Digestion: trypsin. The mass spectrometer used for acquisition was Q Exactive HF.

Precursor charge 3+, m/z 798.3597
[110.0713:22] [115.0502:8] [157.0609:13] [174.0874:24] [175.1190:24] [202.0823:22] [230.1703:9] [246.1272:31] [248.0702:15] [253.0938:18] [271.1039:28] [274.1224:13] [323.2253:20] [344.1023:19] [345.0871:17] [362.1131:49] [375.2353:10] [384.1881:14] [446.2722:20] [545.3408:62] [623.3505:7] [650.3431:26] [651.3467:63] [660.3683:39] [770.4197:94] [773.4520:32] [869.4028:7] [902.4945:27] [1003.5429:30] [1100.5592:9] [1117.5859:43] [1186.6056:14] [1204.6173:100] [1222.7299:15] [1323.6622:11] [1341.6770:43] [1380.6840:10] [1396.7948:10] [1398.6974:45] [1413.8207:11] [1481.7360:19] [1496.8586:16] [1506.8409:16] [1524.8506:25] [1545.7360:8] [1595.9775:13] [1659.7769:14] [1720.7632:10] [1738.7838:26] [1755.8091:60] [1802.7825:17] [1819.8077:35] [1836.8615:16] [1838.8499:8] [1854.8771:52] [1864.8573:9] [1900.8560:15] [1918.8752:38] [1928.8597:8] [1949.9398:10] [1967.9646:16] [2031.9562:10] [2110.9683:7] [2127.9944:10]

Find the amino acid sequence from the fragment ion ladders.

Neutral mass 2392.057 Da (precursor m/z 798.3597, 3+).

y series, read from the C-terminus, beginning at water plus a proton (19.018):
y1 175.1190: +156.1012 = R
y3 375.2353: +200.1163 = a mass that would fit L/I + S, or T + V
y4 446.2722: +71.0369 = A
y5 545.3408: +99.0686 = V
y6 660.3683: +115.0275 = D
y7 773.4520: +113.0837 = L/I
y8 902.4945: +129.0425 = E
y9 1003.5429: +101.0484 = T
y10 1117.5859: +114.0430 = N
y11 1204.6173: +87.0314 = S
y12 1341.6770: +137.0597 = H
y13 1398.6974: +57.0204 = G
y14 1545.7360: +147.0386 = M(+15.99)
y15 1659.7769: +114.0409 = N
y16 1819.8077: +160.0308 = C(+57.02)
y17 1918.8752: +99.0675 = V
y18 2031.9562: +113.0810 = L/I
What is left from the last y ion to MH+: 361.11 = a stretch of undetermined residues

b series, N-terminal residue first, counted from a proton (1.007):
b2 202.0823: +201.0750 = a mass that would fit N + S
b3 362.1131: +160.0308 = C(+57.02)

That gives [201.0750 Da]C[Carbamidomethyl]LVC[Carbamidomethyl]NM[Oxidation]GHSNTELDVA[200.1163 Da]R; these steps do not settle the rest. L = Leu or Ile.

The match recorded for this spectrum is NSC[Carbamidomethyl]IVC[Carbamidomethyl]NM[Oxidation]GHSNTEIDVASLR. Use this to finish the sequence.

Gap 201.0750 -> NS (201.075)
Gap 200.1163 -> SL (200.116)
Total: 2392.057 Da calculated, 2392.057 Da from the precursor.

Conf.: very strong, 99%
Peak identities: imm(H) at 110.0713, a2 at 174.0874, y1 at 175.1190, b2 at 202.0823, internal C[Carbamidomethyl]I-CO at 246.1272, internal SC[Carbamidomethyl] at 248.0702, internal C[Carbamidomethyl]I at 274.1224, b3-H2O at 344.1023, b3-NH3 at 345.0871, b3 at 362.1131, y3 at 375.2353, y4 at 446.2722, y5 at 545.3408, y6 at 660.3683, y7 at 773.4520, y8 at 902.4945, y9 at 1003.5429, y10-NH3 at 1100.5592, y10 at 1117.5859, y11-H2O at 1186.6056, y11 at 1204.6173, y12-H2O at 1323.6622, y12 at 1341.6770, y13-H2O at 1380.6840, y13 at 1398.6974, y14-CH4SO at 1481.7360, y14 at 1545.7360, y15 at 1659.7769, y16-CH4SO at 1755.8091, y16-NH3 at 1802.7825, y16 at 1819.8077, y17-CH4SO at 1854.8771, y17-H2O at 1900.8560, y17 at 1918.8752, y18-CH4SO at 1967.9646, y18 at 2031.9562, y19-CH4SO at 2127.9944